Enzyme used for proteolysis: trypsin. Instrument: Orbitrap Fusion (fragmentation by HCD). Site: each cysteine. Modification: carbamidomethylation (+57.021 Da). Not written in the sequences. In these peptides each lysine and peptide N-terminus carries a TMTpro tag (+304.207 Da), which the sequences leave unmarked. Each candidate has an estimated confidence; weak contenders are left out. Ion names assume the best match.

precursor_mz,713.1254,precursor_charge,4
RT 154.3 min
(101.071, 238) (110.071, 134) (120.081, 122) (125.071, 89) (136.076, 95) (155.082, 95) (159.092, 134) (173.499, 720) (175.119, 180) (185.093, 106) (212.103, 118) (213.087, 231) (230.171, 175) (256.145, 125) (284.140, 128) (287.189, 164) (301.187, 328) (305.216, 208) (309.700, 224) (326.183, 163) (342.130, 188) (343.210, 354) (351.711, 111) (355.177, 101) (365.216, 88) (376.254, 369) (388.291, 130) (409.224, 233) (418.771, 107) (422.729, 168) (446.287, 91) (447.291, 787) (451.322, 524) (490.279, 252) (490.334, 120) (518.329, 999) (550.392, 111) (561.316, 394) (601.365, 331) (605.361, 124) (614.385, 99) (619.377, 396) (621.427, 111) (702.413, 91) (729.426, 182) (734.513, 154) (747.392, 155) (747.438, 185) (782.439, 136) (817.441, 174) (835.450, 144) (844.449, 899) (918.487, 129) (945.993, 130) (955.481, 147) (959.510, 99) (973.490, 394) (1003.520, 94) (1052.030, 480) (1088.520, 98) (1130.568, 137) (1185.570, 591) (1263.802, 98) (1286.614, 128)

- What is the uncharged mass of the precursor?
  Using (m/z − 1.00728) × 4, the mass is 2848.472 Da.

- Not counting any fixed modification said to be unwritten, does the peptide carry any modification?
  No reportable modification.

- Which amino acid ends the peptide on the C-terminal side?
  That is arginine (R).

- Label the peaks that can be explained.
  y1 +R = 175.12, y3 +PA = 343.21, y4 +F = 490.28, y5 +A = 561.32, y6 +W = 747.39, y7 +P = 844.45, y7^2+ = 422.73, y8 +E = 973.49, y9 +D = 1088.52, y10 +P = 1185.57, y11 +T = 1286.61, y14^2+ +GKD = 945.99, b1 +A = 376.25, b2 +A = 447.29, b3 +A = 518.33, b4 +T = 619.38, b5 +Q = 747.44, b7 +PD = 959.51, b10^2+ +GKD = 782.44, b14^2+ = 1003.52, y3-NH3 = 326.18, y8-H2O = 955.48, b4-H2O = 601.37, b5-H2O = 729.43, a3 = 490.33, internal-PD-CO = 185.09, internal-PD = 213.09, internal-PW-CO = 256.15, internal-PW = 284.14, internal-PDE = 342.13, internal-PWA = 355.18, internal-DGK = 605.36, internal-PDGK = 702.41, internal-PDGKD = 817.44, internal-PDGKDT = 918.49, Imm-Q = 101.07, Imm-F = 120.08, Imm-W = 159.09, whole tag = 305.22

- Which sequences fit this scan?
  #1 AAATQPDGKDTPDEPWAFPAR 0.99

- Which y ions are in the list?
  y1, y3, y4, y5, y6, y7, y8, y9, y10, y11 and y14.

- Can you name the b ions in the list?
  b1, b2, b3, b4, b5, b7, b10 and b14.

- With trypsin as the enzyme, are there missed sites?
  1, located after K9.

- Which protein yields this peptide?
  Staphylococcal nuclease domain-containing protein 1 (Snd1, Q78PY7), residues 63 to 83.